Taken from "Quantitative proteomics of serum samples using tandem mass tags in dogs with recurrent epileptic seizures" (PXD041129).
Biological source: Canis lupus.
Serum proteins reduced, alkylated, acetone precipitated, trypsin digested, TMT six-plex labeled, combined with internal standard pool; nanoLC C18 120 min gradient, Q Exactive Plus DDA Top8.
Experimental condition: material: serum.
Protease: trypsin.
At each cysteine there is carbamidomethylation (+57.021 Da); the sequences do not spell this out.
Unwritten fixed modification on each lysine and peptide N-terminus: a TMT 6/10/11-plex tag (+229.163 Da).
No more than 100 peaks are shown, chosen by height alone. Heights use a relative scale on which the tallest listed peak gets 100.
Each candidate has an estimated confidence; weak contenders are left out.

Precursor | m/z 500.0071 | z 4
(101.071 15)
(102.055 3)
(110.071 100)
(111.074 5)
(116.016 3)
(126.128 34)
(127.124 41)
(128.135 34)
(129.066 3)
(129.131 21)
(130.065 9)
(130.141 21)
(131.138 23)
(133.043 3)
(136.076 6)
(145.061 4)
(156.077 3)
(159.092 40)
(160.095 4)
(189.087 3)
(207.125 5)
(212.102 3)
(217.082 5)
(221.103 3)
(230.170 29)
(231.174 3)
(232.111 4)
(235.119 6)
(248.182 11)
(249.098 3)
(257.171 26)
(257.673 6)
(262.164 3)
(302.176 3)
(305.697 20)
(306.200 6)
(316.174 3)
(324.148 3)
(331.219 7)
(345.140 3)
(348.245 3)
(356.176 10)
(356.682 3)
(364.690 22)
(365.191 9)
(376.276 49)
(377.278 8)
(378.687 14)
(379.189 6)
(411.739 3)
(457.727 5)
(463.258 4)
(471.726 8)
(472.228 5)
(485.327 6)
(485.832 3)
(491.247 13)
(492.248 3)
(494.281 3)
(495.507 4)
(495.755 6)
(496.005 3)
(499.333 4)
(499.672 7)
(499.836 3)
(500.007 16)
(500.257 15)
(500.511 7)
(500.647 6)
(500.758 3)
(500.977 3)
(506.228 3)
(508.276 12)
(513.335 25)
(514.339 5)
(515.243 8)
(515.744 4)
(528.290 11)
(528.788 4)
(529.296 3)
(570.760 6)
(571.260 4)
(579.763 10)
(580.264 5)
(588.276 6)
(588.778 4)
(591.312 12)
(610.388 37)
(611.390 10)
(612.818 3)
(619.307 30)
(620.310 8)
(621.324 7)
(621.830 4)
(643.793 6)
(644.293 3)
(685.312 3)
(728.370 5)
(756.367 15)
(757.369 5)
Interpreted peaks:
376.276 → y1
513.335 → y2
257.171 → y2(2+)
610.388 → y3
305.697 → y3(2+)
528.290 → y7(2+)
621.324 → y8(2+)
331.219 → b1
491.247 → b2
619.307 → b3
756.367 → b4
378.687 → b4(2+)
471.726 → b5(2+)
515.243 → b6(2+)
579.763 → b7(2+)
643.793 → b8(2+)
411.739 → y5-NH3(2+)
612.818 → y8-NH3(2+)
570.760 → b7-H2O(2+)
685.312 → b9-H2O(2+)
463.258 → a2
591.312 → a3
728.370 → a4
495.507 → prec-H2O(4+)
495.755 → prec-NH3(4+)
500.007 → prec(4+)
189.087 → int. SE-CO
207.125 → int. PH-CO
217.082 → int. SE
235.119 → int. PH
324.148 → int. HW
345.140 → int. SEQ
101.071 → Imm-Q
102.055 → Imm-E
110.071 → Imm-H
133.043 → Imm-C(cam)
159.092 → Imm-W
230.170 → tag ion
126.128 → reporter
127.124 → reporter
128.135 → reporter
129.131 → reporter
130.141 → reporter
131.138 → reporter
111.074 → Imm-H isotope
160.095 → Imm-W isotope
231.174 → tag ion isotope
257.673 → y2(2+) isotope
306.200 → y3(2+) isotope
377.278 → y1 isotope
379.189 → b4(2+) isotope
472.228 → b5(2+) isotope
492.248 → b2 isotope
496.005 → prec-NH3(4+) isotope
500.257 → prec(4+) isotope
500.511 → prec(4+) 2nd isotope
500.758 → prec(4+) 3rd isotope
514.339 → y2 isotope
515.744 → b6(2+) isotope
528.788 → y7(2+) isotope
571.260 → b7-H2O(2+) isotope
580.264 → b7(2+) isotope
611.390 → y3 isotope
620.310 → b3 isotope
621.830 → y8(2+) isotope
644.293 → b8(2+) isotope
757.369 → b4 isotope
Ranking: {"TCQHWSEQTPHK": "near certain"}
Modified residues: only the fixed ones
Formula: C81[13C]8H135N23[15N]2O25S
Calculated mass: 1995.9991 Da
Precursor mass error: +0.1 ppm
Explained intensity: 83%
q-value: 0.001
Measured neutral mass: 1995.999 Da